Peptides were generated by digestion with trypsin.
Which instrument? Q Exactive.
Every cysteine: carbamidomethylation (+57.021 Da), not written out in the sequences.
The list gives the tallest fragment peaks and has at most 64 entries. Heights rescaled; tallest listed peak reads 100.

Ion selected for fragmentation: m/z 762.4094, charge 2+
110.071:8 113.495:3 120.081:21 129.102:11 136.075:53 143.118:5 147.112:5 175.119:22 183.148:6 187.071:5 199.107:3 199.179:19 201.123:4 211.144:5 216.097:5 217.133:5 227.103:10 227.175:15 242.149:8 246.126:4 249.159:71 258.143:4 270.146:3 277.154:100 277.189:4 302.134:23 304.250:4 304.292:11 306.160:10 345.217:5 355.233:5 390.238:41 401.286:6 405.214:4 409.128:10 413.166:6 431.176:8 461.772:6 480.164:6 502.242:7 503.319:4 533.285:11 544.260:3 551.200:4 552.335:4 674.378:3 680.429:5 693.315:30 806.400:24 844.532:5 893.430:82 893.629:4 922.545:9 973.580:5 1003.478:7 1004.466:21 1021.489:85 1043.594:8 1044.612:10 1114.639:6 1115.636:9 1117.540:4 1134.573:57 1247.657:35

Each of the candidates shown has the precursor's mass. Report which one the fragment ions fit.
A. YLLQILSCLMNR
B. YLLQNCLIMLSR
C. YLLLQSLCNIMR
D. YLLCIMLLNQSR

Answer: C (YLLLQSLCNIMR).

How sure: very high
Ions assigned: 175.119 -> y_1+ | 306.160 -> y_2+ | 533.285 -> y_4+ | 693.315 -> y_5+ | 806.400 -> y_6+ | 893.430 -> y_7+ | 1021.489 -> y_8+ | 1134.573 -> y_9+ | 1247.657 -> y_10+ | 277.154 -> b_2+ | 390.238 -> b_3+ | 503.319 -> b_4+ | 1003.478 -> y_8-H2O+ | 1004.466 -> y_8-NH3+ | 502.242 -> y_8-H2O++ | 1117.540 -> y_9-NH3+ | 249.159 -> a_2+ | 199.179 -> internal-LL-CO | 201.123 -> internal-SL | 216.097 -> internal-QS | 227.175 -> internal-LL | 242.149 -> internal-LQ | 355.233 -> internal-LLQ | 136.075 -> imm. Y